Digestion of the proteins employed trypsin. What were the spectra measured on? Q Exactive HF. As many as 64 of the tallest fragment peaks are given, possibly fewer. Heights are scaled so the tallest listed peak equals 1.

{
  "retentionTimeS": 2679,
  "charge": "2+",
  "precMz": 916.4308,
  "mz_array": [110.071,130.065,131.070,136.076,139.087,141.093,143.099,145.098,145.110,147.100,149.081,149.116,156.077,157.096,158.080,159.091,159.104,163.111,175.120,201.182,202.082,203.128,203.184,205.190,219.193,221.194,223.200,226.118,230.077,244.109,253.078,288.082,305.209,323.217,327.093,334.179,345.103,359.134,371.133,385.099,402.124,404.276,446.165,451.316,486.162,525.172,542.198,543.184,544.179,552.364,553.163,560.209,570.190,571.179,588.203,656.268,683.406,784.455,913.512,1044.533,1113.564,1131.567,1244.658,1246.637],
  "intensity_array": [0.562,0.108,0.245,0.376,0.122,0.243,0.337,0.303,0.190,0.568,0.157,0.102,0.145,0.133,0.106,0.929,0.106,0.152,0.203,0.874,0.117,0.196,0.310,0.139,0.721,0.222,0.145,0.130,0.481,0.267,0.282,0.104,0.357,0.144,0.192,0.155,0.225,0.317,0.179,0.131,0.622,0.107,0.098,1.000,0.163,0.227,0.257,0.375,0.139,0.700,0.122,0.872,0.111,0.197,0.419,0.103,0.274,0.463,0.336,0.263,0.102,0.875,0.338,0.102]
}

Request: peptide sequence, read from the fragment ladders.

The precursor has m/z 916.4308 and charge 2+, which gives a neutral mass of 1830.847 Da.

y fragments, read from the C-terminus, starting with one water and one proton (19.018):
y1 451.316: +432.298 = K(+304.21)
y2 552.364: +101.048 = T
y3 683.406: +131.042 = M
y4 784.455: +101.049 = T
y6 1044.533: +260.078 = a mass that would fit E + M
y7 1131.567: +87.034 = S
y8 1244.658: +113.091 = L/I
From the final y ion to the whole peptide (MH+): 587.20 = a gap (residues unknown)

The b series goes from the N-terminus, and its starting value is a proton (1.007):
b2 230.077: +229.070 = a mass that would fit D + N
b3 345.103: +115.026 = D
b4 402.124: +57.021 = G
b5 588.203: +186.079 = W

Result: [gap 229.070]DGWLS[gap 260.078]TMTK[+304.2054], incomplete where a mass is shown. Leu and Ile weigh the same, so both are written L.

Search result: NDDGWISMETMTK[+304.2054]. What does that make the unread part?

Gap 229.070 -> ND (229.070)
Gap 260.078 -> ME (260.083)
Total: 1830.843 Da calculated, 1830.847 Da from the precursor.

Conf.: firm
Labelled peaks: [(159.09, "imm W"), (202.08, "a2"), (230.08, "b2"), (244.11, "internal GW"), (288.08, "internal DDG"), (327.09, "b3-H2O"), (345.10, "b3"), (359.13, "internal DGW"), (385.10, "b4-NH3"), (402.12, "b4"), (451.32, "y1"), (552.36, "y2"), (560.21, "a5"), (570.19, "b5-H2O"), (571.18, "b5-NH3"), (588.20, "b5"), (683.41, "y3"), (784.46, "y4"), (1044.53, "y6"), (1113.56, "y7-H2O"), (1131.57, "y7"), (1244.66, "y8")]